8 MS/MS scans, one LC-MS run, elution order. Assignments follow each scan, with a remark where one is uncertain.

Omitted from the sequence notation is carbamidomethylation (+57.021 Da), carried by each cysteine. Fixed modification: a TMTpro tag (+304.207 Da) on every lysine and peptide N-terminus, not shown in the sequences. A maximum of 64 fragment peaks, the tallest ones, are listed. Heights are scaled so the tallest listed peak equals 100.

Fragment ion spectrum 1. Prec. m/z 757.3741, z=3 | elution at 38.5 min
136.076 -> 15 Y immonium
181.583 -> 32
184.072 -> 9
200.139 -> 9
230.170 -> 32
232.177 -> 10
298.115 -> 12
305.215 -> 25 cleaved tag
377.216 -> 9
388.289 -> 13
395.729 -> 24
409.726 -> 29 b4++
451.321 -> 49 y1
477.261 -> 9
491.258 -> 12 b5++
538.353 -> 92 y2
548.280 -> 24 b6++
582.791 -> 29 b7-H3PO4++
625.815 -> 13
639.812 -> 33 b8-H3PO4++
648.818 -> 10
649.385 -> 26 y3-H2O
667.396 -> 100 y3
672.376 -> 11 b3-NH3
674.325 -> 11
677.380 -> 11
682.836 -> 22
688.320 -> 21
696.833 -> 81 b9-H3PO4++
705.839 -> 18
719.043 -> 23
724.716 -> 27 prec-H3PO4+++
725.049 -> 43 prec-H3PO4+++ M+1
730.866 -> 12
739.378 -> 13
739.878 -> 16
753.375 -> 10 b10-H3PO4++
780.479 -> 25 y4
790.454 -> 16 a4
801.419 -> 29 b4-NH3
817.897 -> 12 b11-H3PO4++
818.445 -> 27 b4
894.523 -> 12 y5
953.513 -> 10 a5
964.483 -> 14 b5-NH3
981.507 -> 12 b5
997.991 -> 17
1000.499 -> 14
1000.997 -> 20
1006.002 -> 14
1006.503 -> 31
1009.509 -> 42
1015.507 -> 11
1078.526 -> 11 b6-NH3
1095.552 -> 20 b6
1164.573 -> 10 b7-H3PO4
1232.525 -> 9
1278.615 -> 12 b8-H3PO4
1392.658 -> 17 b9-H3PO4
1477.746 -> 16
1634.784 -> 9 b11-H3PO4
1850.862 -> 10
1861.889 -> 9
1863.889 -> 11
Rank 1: RNNEYNS[Phospho]NNIESK
Chance of being right: 99%
Lower-ranked matches: none in contention
Bond coverage: 8 of 12
From protein: carbamoyl-phosphate synthase (ammonia) (PF3D7_1308200, Q8IEN3)
Protein's organism: Plasmodium falciparum

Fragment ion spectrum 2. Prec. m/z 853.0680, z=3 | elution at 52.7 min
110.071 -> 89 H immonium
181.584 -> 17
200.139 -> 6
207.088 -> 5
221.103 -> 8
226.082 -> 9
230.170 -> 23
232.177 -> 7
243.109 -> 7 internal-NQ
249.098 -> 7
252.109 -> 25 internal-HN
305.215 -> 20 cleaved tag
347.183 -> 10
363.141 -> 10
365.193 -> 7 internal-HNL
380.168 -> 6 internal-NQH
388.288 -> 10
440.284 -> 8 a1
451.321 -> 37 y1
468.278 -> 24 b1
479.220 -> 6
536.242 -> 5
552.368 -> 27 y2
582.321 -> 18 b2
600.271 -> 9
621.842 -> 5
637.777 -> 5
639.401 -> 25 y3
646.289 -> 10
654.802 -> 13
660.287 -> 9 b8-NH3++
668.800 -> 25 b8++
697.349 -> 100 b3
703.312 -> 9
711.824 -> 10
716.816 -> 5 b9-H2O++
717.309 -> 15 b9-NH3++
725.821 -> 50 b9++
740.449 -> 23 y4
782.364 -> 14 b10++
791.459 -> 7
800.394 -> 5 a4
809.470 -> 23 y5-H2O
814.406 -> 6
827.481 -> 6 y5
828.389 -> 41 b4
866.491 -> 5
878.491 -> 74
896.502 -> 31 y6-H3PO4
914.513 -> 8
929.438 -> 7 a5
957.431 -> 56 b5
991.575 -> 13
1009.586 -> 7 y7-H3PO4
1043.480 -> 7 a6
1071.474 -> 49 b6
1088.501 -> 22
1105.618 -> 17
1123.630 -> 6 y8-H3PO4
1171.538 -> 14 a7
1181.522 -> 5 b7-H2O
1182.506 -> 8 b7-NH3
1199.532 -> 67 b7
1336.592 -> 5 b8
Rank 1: YNDMENQHNLS[Phospho]STSTK
Chance of being right: 65%
Lower-ranked matches: YNDMENQHNLSS[Phospho]TSTK (confidence 30%)
The peaks do not settle the modification site.
From protein: Serine/threonine protein kinase, putative (PF3D7_1145200, Q8IHR5)
Protein's organism: Plasmodium falciparum

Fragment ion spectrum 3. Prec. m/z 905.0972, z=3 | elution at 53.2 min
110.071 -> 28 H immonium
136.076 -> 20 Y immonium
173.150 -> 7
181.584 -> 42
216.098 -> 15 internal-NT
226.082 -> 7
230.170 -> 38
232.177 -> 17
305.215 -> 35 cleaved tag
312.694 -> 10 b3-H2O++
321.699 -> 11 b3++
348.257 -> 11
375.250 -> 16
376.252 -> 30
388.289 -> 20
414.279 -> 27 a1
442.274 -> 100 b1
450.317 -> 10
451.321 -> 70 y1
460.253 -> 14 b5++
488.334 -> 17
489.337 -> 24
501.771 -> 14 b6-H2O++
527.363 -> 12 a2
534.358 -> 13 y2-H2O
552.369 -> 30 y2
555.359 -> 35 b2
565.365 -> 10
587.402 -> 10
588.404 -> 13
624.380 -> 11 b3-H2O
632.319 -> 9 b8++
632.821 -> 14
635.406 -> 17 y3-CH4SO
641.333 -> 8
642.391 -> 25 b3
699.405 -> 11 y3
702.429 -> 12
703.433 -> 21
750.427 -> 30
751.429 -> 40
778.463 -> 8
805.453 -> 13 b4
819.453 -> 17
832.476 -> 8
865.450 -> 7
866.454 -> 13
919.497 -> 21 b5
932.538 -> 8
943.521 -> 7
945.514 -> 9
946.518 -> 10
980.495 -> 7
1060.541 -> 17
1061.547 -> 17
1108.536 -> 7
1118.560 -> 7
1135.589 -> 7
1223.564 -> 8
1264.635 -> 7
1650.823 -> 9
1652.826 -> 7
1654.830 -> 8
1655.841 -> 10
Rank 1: HISYNTNEQNNLS[Phospho]DM[Oxidation]TK
Chance of being right: 80%
Lower-ranked matches: HISYNT[Phospho]NEQNNLSDM[Oxidation]TK (confidence 20%)
The peaks do not settle the modification site.
From protein: P-type ATPase, putative (PF3D7_0319000, O77368)
Protein's organism: Plasmodium falciparum

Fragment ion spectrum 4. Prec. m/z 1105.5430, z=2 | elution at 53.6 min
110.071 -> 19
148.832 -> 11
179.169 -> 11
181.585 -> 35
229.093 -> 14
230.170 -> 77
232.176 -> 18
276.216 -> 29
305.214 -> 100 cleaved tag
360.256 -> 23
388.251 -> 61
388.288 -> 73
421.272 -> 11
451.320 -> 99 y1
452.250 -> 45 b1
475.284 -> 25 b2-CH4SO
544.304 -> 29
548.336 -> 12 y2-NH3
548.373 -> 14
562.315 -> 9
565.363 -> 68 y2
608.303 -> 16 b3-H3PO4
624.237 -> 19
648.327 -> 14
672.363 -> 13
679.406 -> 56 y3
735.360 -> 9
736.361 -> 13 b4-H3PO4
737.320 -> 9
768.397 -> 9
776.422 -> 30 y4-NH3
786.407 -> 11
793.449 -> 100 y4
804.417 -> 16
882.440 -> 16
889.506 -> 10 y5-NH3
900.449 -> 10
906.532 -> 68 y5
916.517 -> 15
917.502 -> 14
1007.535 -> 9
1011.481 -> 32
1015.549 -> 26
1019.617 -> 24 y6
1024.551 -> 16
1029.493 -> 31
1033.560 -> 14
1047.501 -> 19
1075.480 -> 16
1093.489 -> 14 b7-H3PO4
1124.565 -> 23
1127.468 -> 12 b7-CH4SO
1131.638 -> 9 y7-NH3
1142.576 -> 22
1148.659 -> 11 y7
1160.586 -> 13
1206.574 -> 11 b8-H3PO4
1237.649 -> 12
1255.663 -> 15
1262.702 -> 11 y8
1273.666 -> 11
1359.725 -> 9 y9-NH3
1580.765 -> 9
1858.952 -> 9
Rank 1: M[Oxidation]SS[Phospho]QNNEIINNNK
Chance of being right: 75%
Lower-ranked matches: M[Oxidation]S[Phospho]SQNNEIINNNK (confidence 20%)
The peaks do not settle the modification site.
From protein: Ubiquitin-like protein, putative (PF3D7_0922100, Q8I2T2)
Protein's organism: Plasmodium falciparum

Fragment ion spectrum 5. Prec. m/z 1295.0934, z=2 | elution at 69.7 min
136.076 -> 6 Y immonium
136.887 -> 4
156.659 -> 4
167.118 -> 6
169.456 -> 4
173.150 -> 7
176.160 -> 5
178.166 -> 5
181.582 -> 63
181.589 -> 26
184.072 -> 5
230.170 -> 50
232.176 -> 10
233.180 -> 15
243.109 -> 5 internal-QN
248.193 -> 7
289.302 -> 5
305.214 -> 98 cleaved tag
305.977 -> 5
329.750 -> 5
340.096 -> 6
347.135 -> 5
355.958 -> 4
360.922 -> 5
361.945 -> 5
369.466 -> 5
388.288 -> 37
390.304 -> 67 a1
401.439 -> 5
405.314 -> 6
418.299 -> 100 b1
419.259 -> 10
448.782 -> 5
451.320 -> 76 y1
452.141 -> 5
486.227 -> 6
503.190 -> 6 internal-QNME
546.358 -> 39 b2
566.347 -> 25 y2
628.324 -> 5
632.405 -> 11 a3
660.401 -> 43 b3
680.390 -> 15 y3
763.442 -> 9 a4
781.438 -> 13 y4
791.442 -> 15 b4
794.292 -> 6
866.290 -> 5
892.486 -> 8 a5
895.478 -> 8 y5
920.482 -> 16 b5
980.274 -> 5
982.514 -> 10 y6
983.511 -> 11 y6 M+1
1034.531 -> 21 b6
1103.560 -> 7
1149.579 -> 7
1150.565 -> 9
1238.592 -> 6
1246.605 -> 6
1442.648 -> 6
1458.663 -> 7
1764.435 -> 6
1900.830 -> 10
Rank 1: IQNMENNYS[Phospho]ESNTNDK
Chance of being right: 75%
Lower-ranked matches: IQNMENNY[Phospho]SESNTNDK (confidence 25%)
The peaks do not settle the modification site.
From protein: Maspardin (PF3D7_1441600, Q8IL54)
Protein's organism: Plasmodium falciparum

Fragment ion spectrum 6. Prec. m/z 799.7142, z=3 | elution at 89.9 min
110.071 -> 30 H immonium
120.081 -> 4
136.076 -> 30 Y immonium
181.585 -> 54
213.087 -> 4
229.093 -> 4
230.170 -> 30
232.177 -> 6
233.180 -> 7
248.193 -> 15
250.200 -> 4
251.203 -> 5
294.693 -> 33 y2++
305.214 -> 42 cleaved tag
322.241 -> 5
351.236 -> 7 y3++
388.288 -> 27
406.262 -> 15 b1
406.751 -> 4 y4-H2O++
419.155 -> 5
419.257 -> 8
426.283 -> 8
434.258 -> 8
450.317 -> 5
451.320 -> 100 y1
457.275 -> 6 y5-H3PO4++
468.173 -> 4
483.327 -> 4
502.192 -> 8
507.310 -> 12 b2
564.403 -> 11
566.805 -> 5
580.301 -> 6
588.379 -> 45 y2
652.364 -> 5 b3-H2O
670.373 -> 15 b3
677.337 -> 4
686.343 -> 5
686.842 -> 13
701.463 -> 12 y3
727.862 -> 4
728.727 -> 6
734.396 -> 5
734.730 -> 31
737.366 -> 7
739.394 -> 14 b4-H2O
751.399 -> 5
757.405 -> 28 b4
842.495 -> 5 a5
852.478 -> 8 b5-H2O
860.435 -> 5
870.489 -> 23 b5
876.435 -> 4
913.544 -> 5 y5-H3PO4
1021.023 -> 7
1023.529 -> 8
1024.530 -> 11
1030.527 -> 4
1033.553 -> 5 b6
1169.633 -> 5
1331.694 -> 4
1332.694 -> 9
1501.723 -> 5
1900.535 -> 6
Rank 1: TTYSLYS[Phospho]GET[Phospho]ELHK
Chance of being right: 98%
Lower-ranked matches: none in contention
Bond coverage: 9 of 13
From protein: DNA topoisomerase 1 (PF3D7_0510500, Q8I3Z9)
Protein's organism: Plasmodium falciparum

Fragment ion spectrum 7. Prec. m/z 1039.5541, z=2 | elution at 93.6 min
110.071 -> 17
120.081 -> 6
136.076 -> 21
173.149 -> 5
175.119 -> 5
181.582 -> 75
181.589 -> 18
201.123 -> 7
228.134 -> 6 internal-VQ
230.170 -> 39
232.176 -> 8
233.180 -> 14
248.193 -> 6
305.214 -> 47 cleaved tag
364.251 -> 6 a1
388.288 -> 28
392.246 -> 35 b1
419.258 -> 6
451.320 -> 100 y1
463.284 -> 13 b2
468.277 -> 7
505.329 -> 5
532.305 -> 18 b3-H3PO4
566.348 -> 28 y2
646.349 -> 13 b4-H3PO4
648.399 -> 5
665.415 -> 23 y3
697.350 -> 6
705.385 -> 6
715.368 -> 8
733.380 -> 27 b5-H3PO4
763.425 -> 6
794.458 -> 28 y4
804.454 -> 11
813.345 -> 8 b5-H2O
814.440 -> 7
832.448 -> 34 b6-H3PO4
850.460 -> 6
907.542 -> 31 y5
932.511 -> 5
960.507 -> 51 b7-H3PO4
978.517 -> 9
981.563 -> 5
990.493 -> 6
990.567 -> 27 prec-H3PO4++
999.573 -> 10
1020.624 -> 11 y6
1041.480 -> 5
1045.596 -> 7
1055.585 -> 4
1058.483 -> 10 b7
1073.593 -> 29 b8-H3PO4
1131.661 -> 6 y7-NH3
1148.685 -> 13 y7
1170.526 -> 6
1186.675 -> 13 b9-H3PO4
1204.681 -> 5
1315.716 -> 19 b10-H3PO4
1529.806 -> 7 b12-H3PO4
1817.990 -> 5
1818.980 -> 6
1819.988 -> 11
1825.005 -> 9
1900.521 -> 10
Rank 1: SAS[Phospho]NSVQIIEVDK
Chance of being right: 95%
Lower-ranked matches: none in contention
Bond coverage: 9 of 12
From protein: Regulator of chromosome condensation, putative (PF3D7_0418600, Q8I1Q1)
Protein's organism: Plasmodium falciparum

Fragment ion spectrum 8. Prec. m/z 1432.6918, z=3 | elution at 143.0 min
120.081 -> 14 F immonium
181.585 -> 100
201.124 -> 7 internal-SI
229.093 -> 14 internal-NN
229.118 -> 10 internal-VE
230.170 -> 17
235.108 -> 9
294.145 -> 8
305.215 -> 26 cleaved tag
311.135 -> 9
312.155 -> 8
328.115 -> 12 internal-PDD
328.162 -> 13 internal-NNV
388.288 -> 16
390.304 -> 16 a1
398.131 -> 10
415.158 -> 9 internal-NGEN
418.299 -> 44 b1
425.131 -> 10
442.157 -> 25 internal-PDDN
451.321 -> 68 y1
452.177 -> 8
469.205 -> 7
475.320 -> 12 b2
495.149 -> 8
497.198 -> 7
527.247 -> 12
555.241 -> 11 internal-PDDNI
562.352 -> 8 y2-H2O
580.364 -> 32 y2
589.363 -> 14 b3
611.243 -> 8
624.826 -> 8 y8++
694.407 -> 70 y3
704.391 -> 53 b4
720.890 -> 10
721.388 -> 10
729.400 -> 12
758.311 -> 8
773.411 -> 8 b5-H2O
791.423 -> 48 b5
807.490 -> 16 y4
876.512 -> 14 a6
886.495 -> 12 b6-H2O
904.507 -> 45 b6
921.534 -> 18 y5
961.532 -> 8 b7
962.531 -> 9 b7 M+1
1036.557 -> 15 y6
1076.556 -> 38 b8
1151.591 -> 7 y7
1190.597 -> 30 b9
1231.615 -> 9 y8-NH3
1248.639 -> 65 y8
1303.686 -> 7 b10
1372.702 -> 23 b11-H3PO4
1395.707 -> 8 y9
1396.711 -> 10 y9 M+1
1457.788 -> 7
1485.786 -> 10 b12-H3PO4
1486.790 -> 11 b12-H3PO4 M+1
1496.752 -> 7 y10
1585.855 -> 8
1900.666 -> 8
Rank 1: LGNDSIGDNIS[Phospho]IVDFNGENNVEVTFPDDNINEK
Chance of being right: 98%
Lower-ranked matches: none in contention
Bond coverage: 20 of 32
From protein: Uncharacterized protein (PF3D7_0402400, Q8I202)
Protein's organism: Plasmodium falciparum

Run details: Organism: Plasmodium falciparum 3D7. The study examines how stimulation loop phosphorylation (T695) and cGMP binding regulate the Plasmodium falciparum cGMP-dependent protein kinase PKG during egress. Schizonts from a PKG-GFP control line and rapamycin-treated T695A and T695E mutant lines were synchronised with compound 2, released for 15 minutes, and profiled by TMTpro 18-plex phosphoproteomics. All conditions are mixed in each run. Protease used: trypsin. Mass spectrometer Orbitrap Eclipse, fragmentation HCD.